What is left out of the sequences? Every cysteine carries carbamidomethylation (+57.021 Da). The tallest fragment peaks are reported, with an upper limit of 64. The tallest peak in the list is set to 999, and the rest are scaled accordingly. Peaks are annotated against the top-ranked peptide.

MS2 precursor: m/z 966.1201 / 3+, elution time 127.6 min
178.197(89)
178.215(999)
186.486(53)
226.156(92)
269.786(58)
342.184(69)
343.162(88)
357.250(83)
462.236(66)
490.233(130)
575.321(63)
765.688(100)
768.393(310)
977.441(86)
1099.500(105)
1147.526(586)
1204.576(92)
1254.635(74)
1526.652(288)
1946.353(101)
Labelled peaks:
1526.652  y12
1147.526  y19^2+
343.162  b4
490.233  b5
462.236  a5
342.184  PPF internal
ID: ADVGFLPPFPTLDPEEKCQSYESNR (prob. 0.60)
Neutral mass: 2895.338 Da

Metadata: Source organism: Macaca mulatta. Experimental condition: material: depleted plasma; health: cortical injury of primary motor cortex; time: 14 days after injury (before second infusion). Enzymatic digestion was performed using trypsin. The instrument in this experiment was Orbitrap Fusion Lumos; ions were fragmented by HCD.